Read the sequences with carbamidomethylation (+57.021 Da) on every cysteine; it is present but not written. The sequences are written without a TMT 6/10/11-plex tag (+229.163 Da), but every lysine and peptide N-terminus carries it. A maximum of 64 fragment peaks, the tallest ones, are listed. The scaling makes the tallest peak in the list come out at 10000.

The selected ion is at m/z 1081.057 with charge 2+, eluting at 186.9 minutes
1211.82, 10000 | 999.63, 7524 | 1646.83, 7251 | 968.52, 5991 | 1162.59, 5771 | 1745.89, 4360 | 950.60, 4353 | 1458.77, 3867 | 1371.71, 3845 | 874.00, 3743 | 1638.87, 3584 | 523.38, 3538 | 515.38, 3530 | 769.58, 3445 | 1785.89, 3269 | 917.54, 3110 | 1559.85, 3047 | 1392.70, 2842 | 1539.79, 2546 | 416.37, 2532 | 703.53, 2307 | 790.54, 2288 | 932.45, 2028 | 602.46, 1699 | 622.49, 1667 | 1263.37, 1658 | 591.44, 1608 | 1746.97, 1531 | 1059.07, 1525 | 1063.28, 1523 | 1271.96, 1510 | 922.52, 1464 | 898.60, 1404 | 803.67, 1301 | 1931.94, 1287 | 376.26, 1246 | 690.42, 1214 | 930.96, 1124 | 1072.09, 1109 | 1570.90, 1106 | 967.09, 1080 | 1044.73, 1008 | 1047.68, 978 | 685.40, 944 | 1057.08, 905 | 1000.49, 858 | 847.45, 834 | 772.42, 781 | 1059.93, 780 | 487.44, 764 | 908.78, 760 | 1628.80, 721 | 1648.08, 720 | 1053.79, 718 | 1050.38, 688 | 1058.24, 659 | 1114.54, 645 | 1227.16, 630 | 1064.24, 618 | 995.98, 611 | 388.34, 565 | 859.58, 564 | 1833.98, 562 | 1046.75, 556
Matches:
* WVSTSCPDTEFVFK | 0.99
Mods: only the fixed ones
Molecular formula: C94[13C]8H151N19[15N]2O28S
Theoretical neutral mass: 2160.0967 Da
Matched intensity: 72%
Source protein: N-acetyllactosaminide beta-1,3-N-acetylglucosaminyltransferase 2 (B3GNT2, Q9NY97)
Residues: 230-243
Species: Homo sapiens
Measured neutral mass: 2160.099 Da
Residues the ladder does not order: none
Annotated peaks:
1211.82, 10000 y8 | 999.63, 7524 y6 | 1646.83, 7251 y12 | 968.52, 5991 ? | 1162.59, 5771 b8 | 1745.89, 4360 y13 | 950.60, 4353 b6 | 1458.77, 3867 y10 | 1371.71, 3845 y9 | 874.00, 3743 ? | 1638.87, 3584 b12 | 523.38, 3538 y2 | 515.38, 3530 b2 | 769.58, 3445 y4 | 1785.89, 3269 b13 | 917.54, 3110 ? | 1559.85, 3047 y11 | 1392.70, 2842 b10 | 1539.79, 2546 b11 | 416.37, 2532 b1 | 703.53, 2307 b4 | 790.54, 2288 b5 | 932.45, 2028 b6-H2O | 602.46, 1699 b3 | 622.49, 1667 y3 | 1263.37, 1658 ? | 591.44, 1608 ? | 1746.97, 1531 y13 isotope | 1059.07, 1525 ? | 1063.28, 1523 ? | 1271.96, 1510 ? | 922.52, 1464 a6 | 898.60, 1404 y5 | 803.67, 1301 ? | 1931.94, 1287 ? | 376.26, 1246 y1 | 690.42, 1214 ? | 930.96, 1124 ? | 1072.09, 1109 p-H2O++ | 1570.90, 1106 ? | 967.09, 1080 ? | 1044.73, 1008 ? | 1047.68, 978 b7 | 685.40, 944 b4-H2O | 1057.08, 905 ? | 1000.49, 858 y6 isotope | 847.45, 834 ? | 772.42, 781 b5-H2O | 1059.93, 780 ? | 487.44, 764 a2 | 908.78, 760 ? | 1628.80, 721 y12-H2O | 1648.08, 720 ? | 1053.79, 718 ? | 1050.38, 688 ? | 1058.24, 659 ? | 1114.54, 645 y7 | 1227.16, 630 ? | 1064.24, 618 ? | 995.98, 611 ? | 388.34, 565 a1 | 859.58, 564 ? | 1833.98, 562 ? | 1046.75, 556 ?

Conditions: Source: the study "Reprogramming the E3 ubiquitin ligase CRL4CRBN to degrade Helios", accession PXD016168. Organism of origin: Homo sapiens. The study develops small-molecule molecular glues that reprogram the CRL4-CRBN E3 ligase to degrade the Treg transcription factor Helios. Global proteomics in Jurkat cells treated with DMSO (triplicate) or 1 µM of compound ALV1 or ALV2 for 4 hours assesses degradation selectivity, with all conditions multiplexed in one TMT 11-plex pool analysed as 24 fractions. Sample details: run type: fraction series; strain: Jurkat; material: cells; health: T-cell acute lymphoblastic leukemia cell line; time: 4 hours; tmt channels: vehicle (DMSO) x3, ALV1 1 µM, ALV2 1 µM; fraction: 19. enzyme=trypsin. The peptide ions were fragmented by CID; the mass spectrometer was Orbitrap Fusion Lumos. Expect fragment mass errors of up to 0.5 m/z.